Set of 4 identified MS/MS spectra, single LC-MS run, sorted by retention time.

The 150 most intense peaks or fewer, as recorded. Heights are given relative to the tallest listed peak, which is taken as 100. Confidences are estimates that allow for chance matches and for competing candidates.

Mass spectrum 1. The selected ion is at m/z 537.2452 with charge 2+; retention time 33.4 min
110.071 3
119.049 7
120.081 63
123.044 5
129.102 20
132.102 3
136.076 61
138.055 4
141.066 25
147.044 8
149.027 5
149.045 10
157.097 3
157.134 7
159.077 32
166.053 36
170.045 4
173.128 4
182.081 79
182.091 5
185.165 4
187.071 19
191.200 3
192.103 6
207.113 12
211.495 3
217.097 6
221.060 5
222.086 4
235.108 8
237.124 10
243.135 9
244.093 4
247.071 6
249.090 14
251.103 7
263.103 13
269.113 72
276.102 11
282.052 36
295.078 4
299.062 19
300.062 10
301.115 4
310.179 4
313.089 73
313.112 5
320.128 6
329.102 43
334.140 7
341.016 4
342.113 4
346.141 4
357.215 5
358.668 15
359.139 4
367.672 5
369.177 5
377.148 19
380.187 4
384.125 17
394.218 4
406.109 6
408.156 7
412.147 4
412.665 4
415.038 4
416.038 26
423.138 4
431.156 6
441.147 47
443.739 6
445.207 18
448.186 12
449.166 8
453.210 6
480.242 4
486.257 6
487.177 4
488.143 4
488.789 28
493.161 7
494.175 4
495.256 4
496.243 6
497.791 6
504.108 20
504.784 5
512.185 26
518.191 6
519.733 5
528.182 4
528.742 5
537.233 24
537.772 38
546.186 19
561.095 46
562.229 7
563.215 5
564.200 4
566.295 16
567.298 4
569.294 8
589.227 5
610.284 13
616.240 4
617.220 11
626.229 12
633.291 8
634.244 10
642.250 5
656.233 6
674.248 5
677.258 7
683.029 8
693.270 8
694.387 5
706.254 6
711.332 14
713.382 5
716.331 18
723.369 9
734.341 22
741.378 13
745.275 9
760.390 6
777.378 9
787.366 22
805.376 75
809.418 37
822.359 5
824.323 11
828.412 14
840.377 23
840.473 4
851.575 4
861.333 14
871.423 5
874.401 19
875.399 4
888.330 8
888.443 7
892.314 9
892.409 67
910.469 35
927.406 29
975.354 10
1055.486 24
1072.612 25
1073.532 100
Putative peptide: KLDEM(ox)TASY
Chance of being right: 0.99
Not ruled out: n/a
Error: +1.1 ppm
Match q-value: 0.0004
Peak annotations: 136.076 [imm. Y], 182.081 [y(1)+], 251.103 [y(2)-H2O+], 269.113 [y(2)+], 320.128 [internal-M(ox)TA], 357.215 [b(3)+], 358.668 [b(6)-H2O++], 367.672 [b(6)++], 486.257 [b(4)+], 493.161 [internal-DEM(ox)T], 569.294 [b(5)-CH4SO+], 633.291 [b(5)+], 716.331 [b(6)-H2O+], 734.341 [b(6)+], 741.378 [b(7)-CH4SO+], 777.378 [a(7)+], 787.366 [b(7)-H2O+], 805.376 [b(7)+], 828.412 [b(8)-CH4SO+], 874.401 [b(8)-H2O+], 875.399 [b(8)-H2O+ M+1], 892.409 [b(8)+]
Likely also present: YTDKIDRY [z=2] - 453.210 [y(3)+], 566.295 [y(4)+], 694.387 [y(5)+], 809.418 [y(6)+], 910.469 [y(7)+]

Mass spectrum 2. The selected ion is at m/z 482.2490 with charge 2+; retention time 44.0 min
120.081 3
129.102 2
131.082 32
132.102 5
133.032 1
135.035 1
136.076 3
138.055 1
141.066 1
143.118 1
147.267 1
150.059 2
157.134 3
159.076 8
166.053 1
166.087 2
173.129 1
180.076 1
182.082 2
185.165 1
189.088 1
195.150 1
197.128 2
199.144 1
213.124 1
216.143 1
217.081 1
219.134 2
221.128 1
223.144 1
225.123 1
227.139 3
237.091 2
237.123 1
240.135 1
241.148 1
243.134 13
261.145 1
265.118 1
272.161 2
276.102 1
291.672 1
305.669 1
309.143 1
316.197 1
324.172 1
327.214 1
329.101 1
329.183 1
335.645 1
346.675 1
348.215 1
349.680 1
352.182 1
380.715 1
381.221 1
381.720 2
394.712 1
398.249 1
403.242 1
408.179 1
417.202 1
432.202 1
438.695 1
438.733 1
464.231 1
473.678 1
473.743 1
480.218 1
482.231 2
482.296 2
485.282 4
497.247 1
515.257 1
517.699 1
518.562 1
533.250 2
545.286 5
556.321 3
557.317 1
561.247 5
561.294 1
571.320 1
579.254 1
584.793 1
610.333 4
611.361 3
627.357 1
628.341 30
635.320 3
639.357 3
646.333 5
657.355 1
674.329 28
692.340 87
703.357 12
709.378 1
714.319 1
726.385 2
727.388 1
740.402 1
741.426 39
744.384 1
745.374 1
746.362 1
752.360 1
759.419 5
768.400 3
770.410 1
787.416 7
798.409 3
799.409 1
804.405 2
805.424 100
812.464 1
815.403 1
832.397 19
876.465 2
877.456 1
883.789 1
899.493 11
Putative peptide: SAIGRAM(ox)EL
Chance of being right: 0.99
Not ruled out: n/a
Error: -2.1 ppm
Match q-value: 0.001
Peak annotations: 131.082 [a(2)+], 132.102 [y(1)+], 141.066 [b(2)-H2O+], 159.076 [b(2)+], 243.134 [y(2)-H2O+], 261.145 [y(2)+], 272.161 [b(3)+], 327.214 [internal-IGR], 329.183 [b(4)+], 346.675 [y(6)++], 352.182 [b(7)++], 398.249 [internal-AIGR], 408.179 [y(3)+], 432.202 [internal-GRAM(ox)], 438.733 [y(8)++], 485.282 [b(5)+], 556.321 [b(6)+], 571.320 [y(5)-CH4SO+], 628.341 [y(6)-CH4SO+], 635.320 [y(5)+], 639.357 [b(7)-CH4SO+], 674.329 [y(6)-H2O+], 692.340 [y(6)+], 703.357 [b(7)+], 741.426 [y(7)-CH4SO+], 768.400 [b(8)-CH4SO+], 787.416 [y(7)-H2O+], 804.405 [a(8)+], 805.424 [y(7)+], 812.464 [y(8)-CH4SO+], 832.397 [b(8)+], 876.465 [y(8)+]

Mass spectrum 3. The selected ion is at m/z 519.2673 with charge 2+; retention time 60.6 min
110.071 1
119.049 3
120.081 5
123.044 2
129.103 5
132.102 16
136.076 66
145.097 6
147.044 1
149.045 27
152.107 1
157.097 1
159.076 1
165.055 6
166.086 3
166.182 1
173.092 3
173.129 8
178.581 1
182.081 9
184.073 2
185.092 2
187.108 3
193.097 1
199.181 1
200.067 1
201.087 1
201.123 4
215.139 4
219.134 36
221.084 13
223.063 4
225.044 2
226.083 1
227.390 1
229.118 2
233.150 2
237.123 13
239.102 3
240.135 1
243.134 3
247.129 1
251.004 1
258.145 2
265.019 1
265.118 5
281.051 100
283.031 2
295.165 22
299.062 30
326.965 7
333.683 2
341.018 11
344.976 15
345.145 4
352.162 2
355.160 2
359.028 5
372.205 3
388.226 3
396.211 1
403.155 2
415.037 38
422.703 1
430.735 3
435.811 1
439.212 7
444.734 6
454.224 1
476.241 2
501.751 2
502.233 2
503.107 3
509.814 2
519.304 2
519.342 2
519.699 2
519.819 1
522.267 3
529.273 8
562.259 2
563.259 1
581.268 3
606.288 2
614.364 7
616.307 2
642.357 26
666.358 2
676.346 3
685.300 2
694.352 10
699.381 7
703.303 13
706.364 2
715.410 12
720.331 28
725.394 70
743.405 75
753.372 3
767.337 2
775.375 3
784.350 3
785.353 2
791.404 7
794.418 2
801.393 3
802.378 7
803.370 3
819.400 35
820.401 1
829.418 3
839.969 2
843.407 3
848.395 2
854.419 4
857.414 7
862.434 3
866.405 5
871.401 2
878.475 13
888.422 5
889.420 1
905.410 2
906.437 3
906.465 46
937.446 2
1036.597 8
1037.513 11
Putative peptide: KENFSNVSL
Chance of being right: 0.99
Not ruled out: n/a
Error: +1.1 ppm
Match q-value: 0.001
Peak annotations: 120.081 [imm. F], 132.102 [y(1)+], 201.123 [y(2)-H2O+], 219.134 [y(2)+], 240.135 [b(2)-H2O+], 258.145 [b(2)+], 355.160 [b(3)-NH3+], 502.233 [b(4)-NH3+], 606.288 [b(5)+], 703.303 [b(6)-NH3+], 720.331 [b(6)+], 791.404 [a(7)+], 801.393 [b(7)-H2O+], 802.378 [b(7)-NH3+], 819.400 [b(7)+], 820.401 [b(7)+ M+1], 888.422 [b(8)-H2O+], 889.420 [b(8)-H2O+ M+1], 906.437 [b(8)+]

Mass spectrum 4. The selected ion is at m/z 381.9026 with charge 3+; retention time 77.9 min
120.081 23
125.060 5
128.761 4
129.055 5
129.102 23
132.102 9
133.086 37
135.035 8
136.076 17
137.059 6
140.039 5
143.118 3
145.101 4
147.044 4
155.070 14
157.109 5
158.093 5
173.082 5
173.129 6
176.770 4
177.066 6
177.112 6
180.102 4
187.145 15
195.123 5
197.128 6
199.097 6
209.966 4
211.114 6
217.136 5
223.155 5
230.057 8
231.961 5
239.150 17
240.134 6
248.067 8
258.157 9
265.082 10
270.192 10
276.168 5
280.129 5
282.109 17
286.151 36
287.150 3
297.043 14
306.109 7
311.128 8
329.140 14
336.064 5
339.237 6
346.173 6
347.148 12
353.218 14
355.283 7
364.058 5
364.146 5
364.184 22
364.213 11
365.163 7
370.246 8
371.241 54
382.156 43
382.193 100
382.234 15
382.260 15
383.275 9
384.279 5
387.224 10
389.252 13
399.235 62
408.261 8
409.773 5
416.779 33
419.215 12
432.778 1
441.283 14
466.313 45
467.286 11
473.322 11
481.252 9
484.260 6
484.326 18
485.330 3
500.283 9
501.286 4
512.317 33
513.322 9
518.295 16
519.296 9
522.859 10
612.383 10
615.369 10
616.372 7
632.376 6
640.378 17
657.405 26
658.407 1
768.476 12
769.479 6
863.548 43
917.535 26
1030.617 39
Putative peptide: REIIQKLML
Chance of being right: 0.99
Not ruled out: n/a
Error: +1.2 ppm
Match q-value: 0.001
Peak annotations: 132.102 [y(1)+], 258.157 [a(2)+], 286.151 [b(2)+], 370.246 [internal-IQK], 371.241 [a(3)+], 399.235 [b(3)+], 441.283 [b(7)++], 484.326 [a(4)+], 485.330 [a(4)+ M+1], 501.286 [internal-QKLM], 512.317 [b(4)+], 513.322 [b(4)+ M+1], 612.383 [a(5)+], 632.376 [y(5)+], 640.378 [b(5)+], 768.476 [b(6)+], 769.479 [b(6)+ M+1], 863.548 [b(7)-H2O+]

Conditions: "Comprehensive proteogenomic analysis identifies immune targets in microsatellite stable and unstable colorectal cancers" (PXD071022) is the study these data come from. The analysed material came from Homo sapiens. Experimental condition: material: primary tumor tissue (colon); clinical group: colorectal adenocarcinoma; extract: HLA class I peptides (W6/32 immunoprecipitation). The workflow contained no protease digestion step. For these measurements the instrument was Orbitrap Ascend.